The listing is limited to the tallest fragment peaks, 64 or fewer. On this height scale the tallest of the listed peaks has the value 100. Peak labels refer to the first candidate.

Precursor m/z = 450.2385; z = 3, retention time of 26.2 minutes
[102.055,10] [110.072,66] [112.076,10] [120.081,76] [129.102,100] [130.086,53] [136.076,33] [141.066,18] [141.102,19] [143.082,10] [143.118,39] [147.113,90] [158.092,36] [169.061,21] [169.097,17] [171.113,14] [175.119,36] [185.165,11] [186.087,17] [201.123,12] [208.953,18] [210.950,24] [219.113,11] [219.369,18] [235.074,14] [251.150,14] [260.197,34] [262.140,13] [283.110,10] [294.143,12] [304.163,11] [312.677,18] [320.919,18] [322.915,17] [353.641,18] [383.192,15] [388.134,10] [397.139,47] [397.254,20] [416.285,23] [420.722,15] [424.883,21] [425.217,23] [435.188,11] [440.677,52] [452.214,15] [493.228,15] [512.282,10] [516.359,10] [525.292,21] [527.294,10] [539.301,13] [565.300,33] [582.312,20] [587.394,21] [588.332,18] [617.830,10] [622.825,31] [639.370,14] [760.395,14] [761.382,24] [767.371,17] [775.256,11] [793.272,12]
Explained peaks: 147.113 = y1 +K | 260.197 = y2 +L | 397.254 = y3 +H | 512.282 = y4 +D | 760.395 = y6 +FT | 525.292 = y8^2+ +FK[Methyl] | 582.312 = y9^2+ +N | 617.830 = y10^2+ +A | 186.087 = b2 +NA | 129.102 = y1-H2O | 130.086 = y1-NH3 | 169.061 = b2-NH3 | 158.092 = a2 | 110.072 = H immonium | 120.081 = F immonium
Peptide candidates:
1) NANFK[Methyl]FTDHLK 0.90
Chemical formula: C62H93N17O17
Calculated mass: 1347.6935 Da
Precursor mass error: +0.1 ppm
Backbone bonds with an ion: 8 of 10
Species: Homo sapiens

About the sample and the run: Species: Homo sapiens. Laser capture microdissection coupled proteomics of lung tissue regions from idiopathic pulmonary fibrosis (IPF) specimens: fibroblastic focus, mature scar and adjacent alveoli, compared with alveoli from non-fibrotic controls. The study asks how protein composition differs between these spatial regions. Proteolytic enzyme: trypsin. Instrument: Q Exactive HF (fragmentation by HCD).